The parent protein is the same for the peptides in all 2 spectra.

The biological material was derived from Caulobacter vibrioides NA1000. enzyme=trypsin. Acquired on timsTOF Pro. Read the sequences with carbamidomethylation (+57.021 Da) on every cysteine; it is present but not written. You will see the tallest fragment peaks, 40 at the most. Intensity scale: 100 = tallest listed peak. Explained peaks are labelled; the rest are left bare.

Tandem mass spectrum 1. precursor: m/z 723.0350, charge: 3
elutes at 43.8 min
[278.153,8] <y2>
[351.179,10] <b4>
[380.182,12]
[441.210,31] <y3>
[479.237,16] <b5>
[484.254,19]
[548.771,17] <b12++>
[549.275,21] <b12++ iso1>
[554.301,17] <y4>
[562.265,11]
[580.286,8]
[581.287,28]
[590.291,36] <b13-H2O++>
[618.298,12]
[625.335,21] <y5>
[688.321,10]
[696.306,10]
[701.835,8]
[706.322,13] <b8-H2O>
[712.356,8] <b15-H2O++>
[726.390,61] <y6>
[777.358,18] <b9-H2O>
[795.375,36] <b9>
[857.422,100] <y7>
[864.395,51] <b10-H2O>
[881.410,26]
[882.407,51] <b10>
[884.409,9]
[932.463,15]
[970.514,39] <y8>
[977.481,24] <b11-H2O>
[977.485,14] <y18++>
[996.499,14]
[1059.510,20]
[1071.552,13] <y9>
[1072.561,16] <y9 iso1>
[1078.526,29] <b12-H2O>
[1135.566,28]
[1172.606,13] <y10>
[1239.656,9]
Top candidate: VGGHQASSASLTTIMTALYMK
Reliability: 99%

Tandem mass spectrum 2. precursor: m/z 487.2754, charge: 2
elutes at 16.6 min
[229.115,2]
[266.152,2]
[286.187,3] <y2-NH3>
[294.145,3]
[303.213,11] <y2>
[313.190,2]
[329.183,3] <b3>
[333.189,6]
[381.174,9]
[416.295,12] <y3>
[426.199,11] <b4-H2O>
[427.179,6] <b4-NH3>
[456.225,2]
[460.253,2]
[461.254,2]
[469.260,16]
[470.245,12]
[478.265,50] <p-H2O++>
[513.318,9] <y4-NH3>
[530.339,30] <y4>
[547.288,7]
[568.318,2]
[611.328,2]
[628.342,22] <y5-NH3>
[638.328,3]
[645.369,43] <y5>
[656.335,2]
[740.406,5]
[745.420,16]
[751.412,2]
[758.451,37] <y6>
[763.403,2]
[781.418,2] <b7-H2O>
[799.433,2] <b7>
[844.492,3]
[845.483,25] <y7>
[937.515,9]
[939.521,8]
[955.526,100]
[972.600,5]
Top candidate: QSLDNLKR
Reliability: 99%

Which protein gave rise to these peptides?
Pyruvate dehydrogenase E1 component (CCNA_01263, A0A0H3C7Q0).

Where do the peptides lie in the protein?
VGGHQASSASLTTIMTALYMK (46-66), QSLDNLKR (94-101).

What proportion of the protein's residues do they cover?
The peptides include 29 of the 784 residues of the protein (4%).